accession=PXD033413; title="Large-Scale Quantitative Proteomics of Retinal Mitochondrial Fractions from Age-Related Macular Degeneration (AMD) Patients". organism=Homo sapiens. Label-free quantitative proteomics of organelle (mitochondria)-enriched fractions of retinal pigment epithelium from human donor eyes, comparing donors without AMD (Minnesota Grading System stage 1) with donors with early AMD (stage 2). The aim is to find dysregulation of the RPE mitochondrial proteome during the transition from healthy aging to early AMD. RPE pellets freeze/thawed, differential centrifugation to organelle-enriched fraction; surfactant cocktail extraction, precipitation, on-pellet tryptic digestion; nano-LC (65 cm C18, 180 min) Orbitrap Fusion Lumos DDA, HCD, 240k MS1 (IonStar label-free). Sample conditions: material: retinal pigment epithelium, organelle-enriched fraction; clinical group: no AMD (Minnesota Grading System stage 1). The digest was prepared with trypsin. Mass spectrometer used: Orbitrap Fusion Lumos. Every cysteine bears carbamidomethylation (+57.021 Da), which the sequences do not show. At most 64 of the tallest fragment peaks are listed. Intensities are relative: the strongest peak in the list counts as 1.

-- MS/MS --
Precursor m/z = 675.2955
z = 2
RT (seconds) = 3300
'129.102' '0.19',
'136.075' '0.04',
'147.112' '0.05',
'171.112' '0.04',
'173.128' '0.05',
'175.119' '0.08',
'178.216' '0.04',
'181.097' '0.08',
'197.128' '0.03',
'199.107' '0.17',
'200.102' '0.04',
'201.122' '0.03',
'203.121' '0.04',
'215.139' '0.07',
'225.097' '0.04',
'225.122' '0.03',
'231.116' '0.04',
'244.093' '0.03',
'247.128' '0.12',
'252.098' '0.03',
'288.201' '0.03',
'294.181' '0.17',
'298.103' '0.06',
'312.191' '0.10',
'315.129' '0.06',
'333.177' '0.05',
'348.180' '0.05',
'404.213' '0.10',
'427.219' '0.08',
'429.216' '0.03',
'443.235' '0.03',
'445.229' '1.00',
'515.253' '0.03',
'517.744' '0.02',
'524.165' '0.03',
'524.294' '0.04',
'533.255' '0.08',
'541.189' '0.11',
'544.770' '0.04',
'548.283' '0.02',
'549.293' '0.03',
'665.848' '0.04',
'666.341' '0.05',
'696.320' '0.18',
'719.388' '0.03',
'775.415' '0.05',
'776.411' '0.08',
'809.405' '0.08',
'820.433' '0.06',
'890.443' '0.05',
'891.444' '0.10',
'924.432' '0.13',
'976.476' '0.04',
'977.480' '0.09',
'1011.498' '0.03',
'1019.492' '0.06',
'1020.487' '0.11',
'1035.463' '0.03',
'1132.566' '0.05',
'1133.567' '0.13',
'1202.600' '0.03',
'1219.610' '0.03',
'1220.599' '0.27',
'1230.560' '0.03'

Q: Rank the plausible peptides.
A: [-17.0265]-QDAQDLYEAGEK
Estimated probability: 0.99

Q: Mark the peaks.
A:
ion	m/z
y(1)-H2O	129.102
immonium Y	136.075
y(1)	147.112
b(3)	298.103
y(3)	333.177
y(4)	404.213
y(9)-H2O²⁺	517.744
b(5)-NH3	524.165
y(5)	533.255
b(5)	541.189
y(6)	696.320
y(7)	809.405
y(8)	924.432
y(9)-NH3	1035.463

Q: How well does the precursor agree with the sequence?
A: Calculated m/z: 675.2964; error: -1.4 ppm.

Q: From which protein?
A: Annexin A4 (ANXA4, P09525), residues 173 to 184.

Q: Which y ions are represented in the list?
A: y1, y3, y4, y5, y6, y7 and y8.